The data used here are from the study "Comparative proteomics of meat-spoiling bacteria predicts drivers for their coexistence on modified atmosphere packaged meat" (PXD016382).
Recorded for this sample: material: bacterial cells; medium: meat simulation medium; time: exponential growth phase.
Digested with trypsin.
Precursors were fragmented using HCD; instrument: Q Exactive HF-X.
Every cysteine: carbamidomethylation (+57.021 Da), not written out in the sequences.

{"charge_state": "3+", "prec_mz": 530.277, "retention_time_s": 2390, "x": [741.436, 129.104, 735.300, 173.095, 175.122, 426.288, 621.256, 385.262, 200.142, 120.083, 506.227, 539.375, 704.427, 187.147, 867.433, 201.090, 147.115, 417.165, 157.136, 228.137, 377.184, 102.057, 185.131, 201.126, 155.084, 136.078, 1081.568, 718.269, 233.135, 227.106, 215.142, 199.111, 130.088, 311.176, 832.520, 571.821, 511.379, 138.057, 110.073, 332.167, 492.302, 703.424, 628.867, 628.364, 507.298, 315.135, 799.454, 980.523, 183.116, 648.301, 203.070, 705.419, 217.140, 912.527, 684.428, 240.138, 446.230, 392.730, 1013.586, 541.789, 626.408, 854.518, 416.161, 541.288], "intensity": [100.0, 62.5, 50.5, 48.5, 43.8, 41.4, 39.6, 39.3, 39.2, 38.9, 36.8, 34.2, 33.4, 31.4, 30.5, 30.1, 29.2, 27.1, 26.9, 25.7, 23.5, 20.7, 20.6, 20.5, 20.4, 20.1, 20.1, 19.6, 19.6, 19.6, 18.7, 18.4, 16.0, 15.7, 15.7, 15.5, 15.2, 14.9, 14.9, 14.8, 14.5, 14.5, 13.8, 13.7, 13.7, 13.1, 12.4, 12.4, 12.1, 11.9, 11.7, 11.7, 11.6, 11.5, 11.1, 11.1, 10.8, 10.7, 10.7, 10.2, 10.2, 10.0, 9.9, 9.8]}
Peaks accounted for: 175.122 (y1 +R) | 377.184 (y3 +SD) | 506.227 (y4 +E) | 621.256 (y5 +D) | 735.300 (y6 +N) | 426.288 (b4) | 539.375 (b5 +I) | 626.408 (b6 +S) | 741.436 (b7 +D) | 854.518 (b8 +L) | 718.269 (y6-NH3) | 511.379 (a5) | 102.057 (imm(E))
Ranking:
- RIVGISDLNDESDR, probability 99%
Mods: none; Elemental formula: C64H109N21O26; Bonds covered: 9 of 13; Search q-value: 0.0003; Source protein: DNA gyrase subunit A (gyrA, A0A2X0Q2P5); Observed mass: 1587.809 Da